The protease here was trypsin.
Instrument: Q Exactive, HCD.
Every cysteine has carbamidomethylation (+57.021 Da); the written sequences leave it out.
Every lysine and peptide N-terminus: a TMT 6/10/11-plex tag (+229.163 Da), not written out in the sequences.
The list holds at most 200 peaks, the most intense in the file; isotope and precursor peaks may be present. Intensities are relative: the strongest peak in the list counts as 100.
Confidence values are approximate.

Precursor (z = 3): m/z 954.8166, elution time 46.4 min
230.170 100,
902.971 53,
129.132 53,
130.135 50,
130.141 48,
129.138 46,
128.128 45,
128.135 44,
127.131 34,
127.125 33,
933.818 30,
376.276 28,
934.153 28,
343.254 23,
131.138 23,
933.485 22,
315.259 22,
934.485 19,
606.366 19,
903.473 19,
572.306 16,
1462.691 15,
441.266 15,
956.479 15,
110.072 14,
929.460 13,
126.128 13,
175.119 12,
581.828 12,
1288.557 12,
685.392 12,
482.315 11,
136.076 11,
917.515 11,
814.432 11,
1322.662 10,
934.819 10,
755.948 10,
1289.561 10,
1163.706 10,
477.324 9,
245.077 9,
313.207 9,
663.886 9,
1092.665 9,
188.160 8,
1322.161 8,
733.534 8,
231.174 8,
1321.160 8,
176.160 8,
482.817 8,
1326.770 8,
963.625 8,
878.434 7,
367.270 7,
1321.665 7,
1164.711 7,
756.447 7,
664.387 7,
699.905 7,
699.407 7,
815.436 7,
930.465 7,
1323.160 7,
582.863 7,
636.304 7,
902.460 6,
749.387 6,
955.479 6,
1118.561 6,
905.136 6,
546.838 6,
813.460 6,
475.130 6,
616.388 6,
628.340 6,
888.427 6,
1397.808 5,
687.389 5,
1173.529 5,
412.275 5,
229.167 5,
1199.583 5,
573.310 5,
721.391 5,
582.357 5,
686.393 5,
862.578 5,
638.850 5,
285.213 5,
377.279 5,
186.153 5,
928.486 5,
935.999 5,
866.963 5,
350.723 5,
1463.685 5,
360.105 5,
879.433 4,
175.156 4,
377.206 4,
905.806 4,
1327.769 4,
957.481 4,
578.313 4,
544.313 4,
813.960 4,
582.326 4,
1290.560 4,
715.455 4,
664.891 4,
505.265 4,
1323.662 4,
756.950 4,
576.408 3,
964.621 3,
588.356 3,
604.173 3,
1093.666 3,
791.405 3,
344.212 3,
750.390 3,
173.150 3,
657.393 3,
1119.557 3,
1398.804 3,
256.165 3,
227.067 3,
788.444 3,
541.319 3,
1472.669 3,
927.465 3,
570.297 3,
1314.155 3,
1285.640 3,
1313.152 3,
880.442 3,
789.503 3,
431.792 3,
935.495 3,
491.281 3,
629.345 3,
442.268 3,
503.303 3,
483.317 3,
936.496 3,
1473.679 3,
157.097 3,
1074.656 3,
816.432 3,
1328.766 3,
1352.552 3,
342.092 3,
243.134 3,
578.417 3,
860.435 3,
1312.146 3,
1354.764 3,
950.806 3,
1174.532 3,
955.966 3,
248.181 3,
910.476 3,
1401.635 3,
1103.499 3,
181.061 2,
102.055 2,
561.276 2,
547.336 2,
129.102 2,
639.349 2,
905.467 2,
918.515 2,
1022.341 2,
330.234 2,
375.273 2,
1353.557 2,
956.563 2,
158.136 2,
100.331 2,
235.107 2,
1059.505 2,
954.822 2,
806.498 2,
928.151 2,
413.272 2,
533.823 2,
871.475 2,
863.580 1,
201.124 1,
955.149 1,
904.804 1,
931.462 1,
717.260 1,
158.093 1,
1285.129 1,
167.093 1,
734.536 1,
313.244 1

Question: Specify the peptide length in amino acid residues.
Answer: 18 residues in total.

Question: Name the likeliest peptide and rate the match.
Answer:
1) M[Oxidation]QMLEDEDDLAYAETEKK - 98%

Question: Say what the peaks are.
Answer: 102.055 = immonium E; 126.128 = tag reporter; 127.125 = tag reporter; 127.131 = tag reporter; 128.128 = tag reporter; 128.135 = tag reporter; 129.132 = tag reporter; 129.138 = tag reporter; 130.135 = tag reporter; 130.141 = tag reporter; 131.138 = tag reporter; 136.076 = immonium Y; 230.170 = cleaved tag; 231.174 = cleaved tag isotope; 342.092 = internal DED-H2O; 360.105 = internal DED; 367.270 = y2++; 376.276 = y1; 377.206 = b1; 377.279 = y1 isotope; 431.792 = y3++; 441.266 = b2-CH4SO; 442.268 = b2-CH4SO isotope; 475.130 = internal DEDD; 482.315 = y4++; 482.817 = y4++ isotope; 483.317 = y4++ 2nd isotope; 505.265 = b2; 546.838 = y5++; 547.336 = y5++ isotope; 572.306 = b3-CH4SO; 573.310 = b3-CH4SO isotope; 582.357 = y6++; 582.863 = y6++ isotope; 588.356 = internal TEK; 636.304 = b3; 663.886 = y7++; 664.387 = y7++ isotope; 664.891 = y7++ 2nd isotope; 685.392 = b4-CH4SO; 686.393 = b4-CH4SO isotope; 699.407 = y8++; 699.905 = y8++ isotope; 721.391 = a4; 733.534 = y2; 734.536 = y2 isotope; 749.387 = b4; 750.390 = b4 isotope; 755.948 = y9++; 756.447 = y9++ isotope; 756.950 = y9++ 2nd isotope; 813.460 = y10++; 813.960 = y10++ isotope; 814.432 = b5-CH4SO; 815.436 = b5-CH4SO isotope; 816.432 = b5-CH4SO 2nd isotope; 862.578 = y3; 863.580 = y3 isotope; 878.434 = b5; 879.433 = b5 isotope; 880.442 = b5 2nd isotope; 929.460 = b6-CH4SO; 930.465 = b6-CH4SO isotope; 931.462 = b6-CH4SO 2nd isotope; 933.485 = prec-CH4SO+++; 933.818 = prec-CH4SO+++ isotope; 934.153 = prec-CH4SO+++ 2nd isotope; 934.485 = prec-CH4SO+++ 3rd isotope; 954.822 = prec+++; 955.149 = prec+++ isotope; 963.625 = y4; 964.621 = y4 isotope; 1074.656 = y5-H2O; 1092.665 = y5; 1093.666 = y5 isotope; 1163.706 = y6; 1164.711 = y6 isotope; 1173.529 = b8-CH4SO; 1174.532 = b8-CH4SO isotope; 1288.557 = b9-CH4SO; 1289.561 = b9-CH4SO isotope; 1290.560 = b9-CH4SO 2nd isotope; 1326.770 = y7; 1327.769 = y7 isotope; 1328.766 = y7 2nd isotope; 1352.552 = b9; 1353.557 = b9 isotope; 1397.808 = y8; 1398.804 = y8 isotope; 1401.635 = b10-CH4SO

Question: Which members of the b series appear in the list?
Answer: b1, b2, b3, b4, b5 and b9.

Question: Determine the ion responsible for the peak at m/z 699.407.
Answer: The signal at m/z 699.407 corresponds to y8++, namely the last 8 residues (AYAETEKK), charge 2+.

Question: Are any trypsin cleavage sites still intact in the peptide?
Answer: 1 (after K17).

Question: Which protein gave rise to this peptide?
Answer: Cytoplasmic dynein 1 heavy chain 1 (Dync1h1, Q9JHU4), residues 4344 to 4361.